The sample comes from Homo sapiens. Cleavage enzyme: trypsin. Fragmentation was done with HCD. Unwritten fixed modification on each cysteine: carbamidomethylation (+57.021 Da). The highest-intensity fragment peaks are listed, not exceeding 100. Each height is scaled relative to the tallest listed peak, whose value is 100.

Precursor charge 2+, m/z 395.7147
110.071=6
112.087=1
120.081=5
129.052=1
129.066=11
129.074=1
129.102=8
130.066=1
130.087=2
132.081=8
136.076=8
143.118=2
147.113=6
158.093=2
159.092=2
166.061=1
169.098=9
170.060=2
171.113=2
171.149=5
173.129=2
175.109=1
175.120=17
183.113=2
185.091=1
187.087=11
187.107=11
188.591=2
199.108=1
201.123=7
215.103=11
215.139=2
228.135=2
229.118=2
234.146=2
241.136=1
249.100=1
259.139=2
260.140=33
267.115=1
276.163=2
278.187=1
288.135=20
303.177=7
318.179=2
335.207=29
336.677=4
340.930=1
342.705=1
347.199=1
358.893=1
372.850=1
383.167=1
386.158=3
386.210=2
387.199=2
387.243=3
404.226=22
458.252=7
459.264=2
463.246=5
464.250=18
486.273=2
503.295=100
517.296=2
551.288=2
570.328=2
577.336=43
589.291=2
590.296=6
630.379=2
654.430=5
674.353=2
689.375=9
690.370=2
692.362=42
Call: TWVQTR (95%)
Mods: none
Error: +1.9 ppm
Bonds covered: 5 of 5
From protein: Utrophin (UTRN, P46939)
Protein positions: 1093-1098
Organism: Homo sapiens
Measured neutral mass: 789.415 Da
Order taken from the database: none
Fragment annotation: imm R-17 at 112.087 | y1-17 at 158.093 | imm W at 159.092 | y1 at 175.120 | y2-17 at 259.139 | a2 at 260.140 | y2 at 276.163 | b2 at 288.135 | y5-17^2 at 336.677 | y3-18 at 386.210 | b3 at 387.199 | y3 at 404.226 | y4-17 at 486.273 | y4 at 503.295 | y5 at 689.375